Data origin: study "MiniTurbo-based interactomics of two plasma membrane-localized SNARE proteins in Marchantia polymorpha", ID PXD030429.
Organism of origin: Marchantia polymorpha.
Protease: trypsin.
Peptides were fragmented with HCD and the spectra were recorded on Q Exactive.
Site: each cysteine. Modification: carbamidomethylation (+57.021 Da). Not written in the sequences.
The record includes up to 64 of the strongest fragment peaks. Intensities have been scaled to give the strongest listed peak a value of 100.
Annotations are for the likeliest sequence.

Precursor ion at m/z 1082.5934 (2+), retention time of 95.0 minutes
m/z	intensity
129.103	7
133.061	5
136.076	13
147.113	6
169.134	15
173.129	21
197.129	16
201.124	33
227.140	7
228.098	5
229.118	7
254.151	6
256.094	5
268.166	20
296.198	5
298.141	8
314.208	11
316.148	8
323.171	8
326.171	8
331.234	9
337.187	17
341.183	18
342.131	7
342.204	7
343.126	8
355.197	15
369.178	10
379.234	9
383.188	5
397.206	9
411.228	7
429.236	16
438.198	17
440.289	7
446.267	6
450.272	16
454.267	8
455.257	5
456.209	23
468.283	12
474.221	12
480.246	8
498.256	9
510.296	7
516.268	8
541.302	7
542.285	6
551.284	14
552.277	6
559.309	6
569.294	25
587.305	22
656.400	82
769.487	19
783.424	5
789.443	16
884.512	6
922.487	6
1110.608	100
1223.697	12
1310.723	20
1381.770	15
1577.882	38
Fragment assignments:
129.103 y1-H2O
147.113 y1
169.134 internal PV-CO
173.129 a2
197.129 internal PV
201.124 b2
229.118 internal LD
268.166 internal APV
296.198 b3-H2O
314.208 b3
326.171 internal DIP
331.234 y3
342.131 internal PED
342.204 internal LLD
355.197 internal SAPV
411.228 b4-H2O
429.236 b4
446.267 y4
468.283 internal PVASL
498.256 b5-H2O
510.296 internal PLDAL
516.268 b5
559.309 a6
569.294 b6-H2O
587.305 b6
656.400 y6
769.487 y7
783.424 b8
789.443 y15 2+
884.512 y8
1110.608 y10
1223.697 y11
1310.723 y12
1381.770 y13
1577.882 y15
Sequence: SLLDSAPVASLPEDIPLDALK
Confidence: confident, 99%
Precursor error: +2.2 ppm; Matched intensity: 69%; Backbone bonds with an ion: 15 of 20; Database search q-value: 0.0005; Precursor neutral mass: 2163.172 Da; Stretches of unproven order: S1-L2, P7-V8, P12-E13, P16-L17, A19-L20